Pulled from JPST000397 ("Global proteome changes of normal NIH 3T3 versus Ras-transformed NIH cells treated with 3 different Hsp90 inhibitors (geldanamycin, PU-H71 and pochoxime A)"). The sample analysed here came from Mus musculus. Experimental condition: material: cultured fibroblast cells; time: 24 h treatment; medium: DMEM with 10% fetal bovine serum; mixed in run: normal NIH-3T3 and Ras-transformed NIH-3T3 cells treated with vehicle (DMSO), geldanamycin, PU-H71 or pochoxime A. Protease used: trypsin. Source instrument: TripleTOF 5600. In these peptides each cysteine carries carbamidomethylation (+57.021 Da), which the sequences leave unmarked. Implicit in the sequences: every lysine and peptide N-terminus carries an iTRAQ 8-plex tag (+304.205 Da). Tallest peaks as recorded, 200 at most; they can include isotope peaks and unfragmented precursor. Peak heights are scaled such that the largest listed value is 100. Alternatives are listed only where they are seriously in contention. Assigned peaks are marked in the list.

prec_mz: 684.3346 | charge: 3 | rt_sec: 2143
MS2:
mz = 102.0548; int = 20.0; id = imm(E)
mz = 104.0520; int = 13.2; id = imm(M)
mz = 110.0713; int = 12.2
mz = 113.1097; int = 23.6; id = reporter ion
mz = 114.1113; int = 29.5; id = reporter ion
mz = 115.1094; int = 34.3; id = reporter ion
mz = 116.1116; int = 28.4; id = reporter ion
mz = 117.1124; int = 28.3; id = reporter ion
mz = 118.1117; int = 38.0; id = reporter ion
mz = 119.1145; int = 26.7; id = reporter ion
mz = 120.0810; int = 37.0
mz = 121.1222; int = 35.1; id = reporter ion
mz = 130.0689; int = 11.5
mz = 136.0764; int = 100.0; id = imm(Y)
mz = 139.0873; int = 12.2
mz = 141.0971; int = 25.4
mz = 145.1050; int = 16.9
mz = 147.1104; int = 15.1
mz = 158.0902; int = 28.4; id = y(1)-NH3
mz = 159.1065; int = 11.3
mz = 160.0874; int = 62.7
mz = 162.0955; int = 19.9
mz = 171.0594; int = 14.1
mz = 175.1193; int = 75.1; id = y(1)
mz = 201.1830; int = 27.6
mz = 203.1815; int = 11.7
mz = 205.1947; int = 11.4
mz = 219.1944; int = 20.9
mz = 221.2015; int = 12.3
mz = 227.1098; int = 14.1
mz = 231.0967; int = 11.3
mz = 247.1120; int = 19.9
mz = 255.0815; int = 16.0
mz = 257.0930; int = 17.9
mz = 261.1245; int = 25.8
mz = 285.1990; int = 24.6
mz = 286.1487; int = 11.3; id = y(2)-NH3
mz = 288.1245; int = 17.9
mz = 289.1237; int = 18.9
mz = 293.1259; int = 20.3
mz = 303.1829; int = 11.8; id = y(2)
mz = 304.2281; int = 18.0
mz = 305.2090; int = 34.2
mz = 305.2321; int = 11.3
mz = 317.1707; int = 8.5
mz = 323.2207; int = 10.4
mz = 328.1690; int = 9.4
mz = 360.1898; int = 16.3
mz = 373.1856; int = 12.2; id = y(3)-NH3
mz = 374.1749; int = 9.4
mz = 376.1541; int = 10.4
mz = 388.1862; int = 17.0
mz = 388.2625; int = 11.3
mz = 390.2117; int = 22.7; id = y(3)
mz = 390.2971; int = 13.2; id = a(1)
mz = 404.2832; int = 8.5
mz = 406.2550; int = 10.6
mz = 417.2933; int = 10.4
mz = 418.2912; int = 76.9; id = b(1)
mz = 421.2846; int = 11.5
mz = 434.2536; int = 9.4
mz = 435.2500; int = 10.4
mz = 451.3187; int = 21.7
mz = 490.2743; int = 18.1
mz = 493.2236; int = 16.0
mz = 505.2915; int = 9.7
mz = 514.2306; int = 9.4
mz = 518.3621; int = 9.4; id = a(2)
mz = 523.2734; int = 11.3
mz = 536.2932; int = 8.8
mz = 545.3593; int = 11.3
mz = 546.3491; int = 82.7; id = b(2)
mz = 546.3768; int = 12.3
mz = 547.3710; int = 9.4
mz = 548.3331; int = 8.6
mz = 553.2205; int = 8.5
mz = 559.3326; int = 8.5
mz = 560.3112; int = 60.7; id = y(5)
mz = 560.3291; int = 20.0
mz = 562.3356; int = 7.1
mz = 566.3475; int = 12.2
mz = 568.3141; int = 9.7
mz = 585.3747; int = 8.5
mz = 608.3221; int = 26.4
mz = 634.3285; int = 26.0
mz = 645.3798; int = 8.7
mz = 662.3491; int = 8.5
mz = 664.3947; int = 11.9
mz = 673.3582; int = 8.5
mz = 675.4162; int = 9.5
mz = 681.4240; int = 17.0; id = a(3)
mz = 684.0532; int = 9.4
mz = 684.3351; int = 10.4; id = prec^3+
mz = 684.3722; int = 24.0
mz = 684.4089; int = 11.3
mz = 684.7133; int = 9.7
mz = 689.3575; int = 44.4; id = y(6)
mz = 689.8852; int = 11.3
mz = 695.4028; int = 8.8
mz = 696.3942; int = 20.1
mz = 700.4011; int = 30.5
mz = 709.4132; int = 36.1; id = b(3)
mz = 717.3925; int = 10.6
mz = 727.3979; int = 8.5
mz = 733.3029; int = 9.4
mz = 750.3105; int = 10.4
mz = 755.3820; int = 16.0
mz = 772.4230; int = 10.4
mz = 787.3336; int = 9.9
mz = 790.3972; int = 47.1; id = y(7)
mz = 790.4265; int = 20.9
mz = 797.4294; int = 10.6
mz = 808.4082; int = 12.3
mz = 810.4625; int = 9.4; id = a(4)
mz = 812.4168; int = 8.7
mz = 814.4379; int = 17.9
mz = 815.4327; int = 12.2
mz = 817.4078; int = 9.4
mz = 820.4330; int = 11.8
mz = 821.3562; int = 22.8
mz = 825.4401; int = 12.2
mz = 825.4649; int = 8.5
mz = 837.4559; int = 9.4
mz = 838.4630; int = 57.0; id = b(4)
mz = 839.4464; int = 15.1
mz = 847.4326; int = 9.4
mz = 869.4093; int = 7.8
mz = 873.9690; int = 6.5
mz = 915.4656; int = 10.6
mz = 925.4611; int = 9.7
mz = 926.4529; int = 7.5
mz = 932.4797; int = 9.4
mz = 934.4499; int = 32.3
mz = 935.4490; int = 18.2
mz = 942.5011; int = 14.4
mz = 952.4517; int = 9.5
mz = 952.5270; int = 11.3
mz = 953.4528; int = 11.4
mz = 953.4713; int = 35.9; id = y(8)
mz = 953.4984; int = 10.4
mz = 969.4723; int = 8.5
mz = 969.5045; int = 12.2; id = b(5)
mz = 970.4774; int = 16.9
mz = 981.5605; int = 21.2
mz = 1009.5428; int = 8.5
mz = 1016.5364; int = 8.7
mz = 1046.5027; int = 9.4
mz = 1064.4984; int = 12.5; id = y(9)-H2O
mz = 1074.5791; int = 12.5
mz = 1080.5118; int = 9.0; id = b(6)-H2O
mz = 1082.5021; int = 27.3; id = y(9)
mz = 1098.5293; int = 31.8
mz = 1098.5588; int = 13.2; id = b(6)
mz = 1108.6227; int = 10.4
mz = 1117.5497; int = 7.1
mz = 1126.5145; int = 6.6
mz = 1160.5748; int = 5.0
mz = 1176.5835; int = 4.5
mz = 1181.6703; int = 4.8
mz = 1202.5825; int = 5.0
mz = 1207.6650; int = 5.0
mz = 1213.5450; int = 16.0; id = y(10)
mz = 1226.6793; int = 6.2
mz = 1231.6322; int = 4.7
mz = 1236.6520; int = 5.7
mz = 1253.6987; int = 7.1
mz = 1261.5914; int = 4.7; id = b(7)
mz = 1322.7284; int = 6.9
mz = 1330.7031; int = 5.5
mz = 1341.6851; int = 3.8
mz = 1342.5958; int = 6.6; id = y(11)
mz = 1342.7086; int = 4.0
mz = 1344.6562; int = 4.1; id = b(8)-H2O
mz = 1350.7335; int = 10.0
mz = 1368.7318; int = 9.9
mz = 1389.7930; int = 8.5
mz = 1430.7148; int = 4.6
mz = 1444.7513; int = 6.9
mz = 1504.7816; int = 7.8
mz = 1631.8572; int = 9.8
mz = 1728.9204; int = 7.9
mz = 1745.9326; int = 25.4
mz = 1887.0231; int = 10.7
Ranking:
1) IQYEMEYTEGISQR [almost certain]
Mods: only the fixed ones | Elemental formula: C82[13C]7H139N22[15N]O30S | Error: -8.0 ppm | Matched intensity: 38% | Protein's organism: Mus musculus | Stretches of unproven order: G10-I11